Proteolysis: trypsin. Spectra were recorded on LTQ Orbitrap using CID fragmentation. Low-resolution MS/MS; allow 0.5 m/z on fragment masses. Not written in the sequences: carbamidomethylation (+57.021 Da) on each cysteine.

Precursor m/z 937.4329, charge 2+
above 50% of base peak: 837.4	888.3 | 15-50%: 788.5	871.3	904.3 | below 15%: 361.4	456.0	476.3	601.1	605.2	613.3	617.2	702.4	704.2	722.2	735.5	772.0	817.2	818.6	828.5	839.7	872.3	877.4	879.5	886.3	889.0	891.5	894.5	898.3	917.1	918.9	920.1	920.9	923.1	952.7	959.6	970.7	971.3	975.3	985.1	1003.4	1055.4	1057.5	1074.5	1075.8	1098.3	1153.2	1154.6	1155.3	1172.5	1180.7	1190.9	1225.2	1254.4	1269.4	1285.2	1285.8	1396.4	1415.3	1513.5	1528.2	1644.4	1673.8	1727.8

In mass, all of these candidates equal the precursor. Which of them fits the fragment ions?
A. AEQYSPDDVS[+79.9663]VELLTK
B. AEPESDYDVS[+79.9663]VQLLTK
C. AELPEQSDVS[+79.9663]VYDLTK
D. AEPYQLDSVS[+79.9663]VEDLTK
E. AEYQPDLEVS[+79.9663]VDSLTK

Choice D, AEPYQLDSVS[+79.9663]VEDLTK. Counting the matched b and y ions gives 7 for A, 6 for B, 6 for C, 19 for D and 9 for E.

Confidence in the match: 99%
Annotated peaks: 361.4 -> y3, 476.3 -> y4, 605.2 -> y5, 702.4 -> b6, 704.2 -> y6, 788.5 -> y14-H3PO4++, 817.2 -> b7, 828.5 -> y14-H2O++, 837.4 -> y14++, 871.3 -> y7, 886.3 -> b8-H2O, 888.3 -> p-H3PO4++, 904.3 -> b8, 959.6 -> y9-H3PO4, 1003.4 -> b9, 1057.5 -> y9, 1074.5 -> y10-H3PO4, 1153.2 -> b10-NH3, 1154.6 -> y10-H2O, 1172.5 -> y10, 1269.4 -> b11, 1285.8 -> y11, 1513.5 -> b13, 1673.8 -> y14, 1727.8 -> b15